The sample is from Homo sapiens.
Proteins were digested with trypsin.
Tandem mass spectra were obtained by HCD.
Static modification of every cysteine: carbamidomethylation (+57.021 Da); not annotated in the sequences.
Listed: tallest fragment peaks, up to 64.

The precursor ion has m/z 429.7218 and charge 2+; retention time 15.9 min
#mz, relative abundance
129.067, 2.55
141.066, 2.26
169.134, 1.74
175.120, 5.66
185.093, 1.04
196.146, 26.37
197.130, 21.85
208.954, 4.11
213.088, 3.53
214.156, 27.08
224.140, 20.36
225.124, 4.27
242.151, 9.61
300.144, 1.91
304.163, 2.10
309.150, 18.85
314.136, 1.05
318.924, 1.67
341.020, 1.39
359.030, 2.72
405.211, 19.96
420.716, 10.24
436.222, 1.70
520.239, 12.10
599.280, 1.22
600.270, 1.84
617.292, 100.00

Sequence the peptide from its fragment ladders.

In neutral form, the 2+ precursor at m/z 429.7218 has a mass of 857.429 Da.

y series, read from the C-terminus, beginning at water plus a proton (19.018):
y1 175.120: +156.102 = R
y2 304.163: +129.043 = E
y3 405.211: +101.048 = T
y4 520.239: +115.028 = D
y5 617.292: +97.053 = P
Subtract the last y ion from the whole peptide (MH+): 241.14 = tentatively L/I + Q, order unknown

That gives <gap 241.14>PDTER; these steps do not settle the rest.

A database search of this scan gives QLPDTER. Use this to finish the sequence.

The gap of 241.14 is QL, calculated 241.143.
The peptide's calculated mass is 857.424 Da.

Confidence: 99%
Fragment annotation: 175.120 y1+, 185.093 int PD-CO, 213.088 int PD, 214.156 a2+, 224.140 b2-H2O+, 225.124 b2-NH3+, 242.151 b2+, 300.144 y5-H2O++, 304.163 y2+, 309.150 y5++, 314.136 int PDT, 405.211 y3+, 420.716 precursor-H2O++, 436.222 b4-H2O+, 520.239 y4+, 599.280 y5-H2O+, 600.270 y5-NH3+, 617.292 y5+